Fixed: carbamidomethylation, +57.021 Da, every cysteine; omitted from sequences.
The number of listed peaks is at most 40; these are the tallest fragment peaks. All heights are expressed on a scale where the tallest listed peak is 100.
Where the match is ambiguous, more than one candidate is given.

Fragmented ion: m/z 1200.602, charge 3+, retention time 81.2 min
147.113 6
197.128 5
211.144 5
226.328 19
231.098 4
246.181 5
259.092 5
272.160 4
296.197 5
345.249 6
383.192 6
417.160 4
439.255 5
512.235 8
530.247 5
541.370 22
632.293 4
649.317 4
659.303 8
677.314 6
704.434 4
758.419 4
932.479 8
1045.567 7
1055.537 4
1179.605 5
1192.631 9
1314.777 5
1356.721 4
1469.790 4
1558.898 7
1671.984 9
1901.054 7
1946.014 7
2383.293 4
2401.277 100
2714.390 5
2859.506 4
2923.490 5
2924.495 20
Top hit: LGTEEFPLIDQTFYPNHKEM[Oxidation]LSSTTYPVVVK (high, 90%)
Modifications: oxidation on M20
Formula: C165H251N37O51S
Calculated mass: 3598.7905 Da
Intensity explained: 32%
Backbone bonds with an ion: 9 of 30
Protein's organism: Rattus norvegicus
Measured neutral mass: 3598.784 Da
Marked peaks:
147.113 6 y1
197.128 5 ?
211.144 5 ?
226.328 19 ?
231.098 4 ?
246.181 5 y2
259.092 5 ?
272.160 4 b3
296.197 5 int(PVV)
345.249 6 y3
383.192 6 b4-H2O
417.160 4 int(GTEE)
439.255 5 int(PLID)
512.235 8 b5-H2O
530.247 5 b5
541.370 22 y5
632.293 4 ?
649.317 4 a6
659.303 8 b6-H2O
677.314 6 b6
704.434 4 y6
758.419 4 ?
932.479 8 ?
1045.567 7 ?
1055.537 4 ?
1179.605 5 ?
1192.631 9 ?
1314.777 5 ?
1356.721 4 ?
1469.790 4 ?
1558.898 7 ?
1671.984 9 ?
1901.054 7 ?
1946.014 7 y17
2383.293 4 ?
2401.277 100 ?
2714.390 5 ?
2859.506 4 y25-CH4SO
2923.490 5 y25
2924.495 20 ?

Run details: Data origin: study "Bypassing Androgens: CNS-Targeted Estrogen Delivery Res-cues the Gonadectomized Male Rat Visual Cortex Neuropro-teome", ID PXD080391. Sample species: Rattus norvegicus. Peptides were generated by digestion with trypsin. MS/MS acquired on Orbitrap Exploris 480.